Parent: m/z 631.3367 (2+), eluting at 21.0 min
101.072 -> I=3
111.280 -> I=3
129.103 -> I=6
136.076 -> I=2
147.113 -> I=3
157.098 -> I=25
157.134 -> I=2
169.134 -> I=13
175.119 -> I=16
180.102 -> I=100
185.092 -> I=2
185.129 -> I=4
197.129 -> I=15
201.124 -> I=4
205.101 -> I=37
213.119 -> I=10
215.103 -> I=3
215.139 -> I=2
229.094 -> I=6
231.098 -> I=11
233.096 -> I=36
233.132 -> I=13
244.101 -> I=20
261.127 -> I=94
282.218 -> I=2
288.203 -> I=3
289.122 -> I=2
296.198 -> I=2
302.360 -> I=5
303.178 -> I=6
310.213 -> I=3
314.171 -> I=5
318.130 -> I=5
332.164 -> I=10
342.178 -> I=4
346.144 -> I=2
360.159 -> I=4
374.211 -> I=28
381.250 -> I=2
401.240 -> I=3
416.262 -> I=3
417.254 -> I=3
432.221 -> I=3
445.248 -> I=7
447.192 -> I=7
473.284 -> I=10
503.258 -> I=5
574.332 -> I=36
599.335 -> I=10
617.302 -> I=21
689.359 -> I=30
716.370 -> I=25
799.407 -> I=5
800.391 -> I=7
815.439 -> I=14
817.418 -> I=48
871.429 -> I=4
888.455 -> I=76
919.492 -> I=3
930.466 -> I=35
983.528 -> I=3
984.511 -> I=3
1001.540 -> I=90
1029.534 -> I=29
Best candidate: LM[Oxidation]IAQDTGGAIR
Match confidence: 99%
PTMs: oxidation on M2
Elemental formula: C52H92N16O18S
Bonds covered: 9 of 11
Observed mass: 1260.659 Da
Interpreted peaks: {"b2": 261.13, "y10": 1001.54, "y9": 888.46, "y8": 817.42, "y6": 574.33, "y7": 689.36, "b3": 374.21, "y1": 175.12, "b2-CH4SO": 197.13, "a2": 233.13, "int M[Oxidation]IA": 332.16, "precursor-CH4SO(2+)": 599.34, "y5": 473.28, "b4": 445.25, "y8-NH3": 800.39, "y8-H2O": 799.41, "y9-NH3": 871.43, "int IA": 185.13, "b3-CH4SO": 310.21, "y10-NH3": 984.51, "y2": 288.20, "imm. Q": 101.07, "y10-H2O": 983.53, "a4": 417.25, "y4": 416.26, "b4-CH4SO": 381.25, "int IA-CO": 157.13}

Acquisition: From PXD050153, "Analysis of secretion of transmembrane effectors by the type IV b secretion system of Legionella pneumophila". The sample was sourced from Legionella pneumophila. Digested with trypsin. For these measurements the instrument was Q Exactive and fragmentation was done by HCD.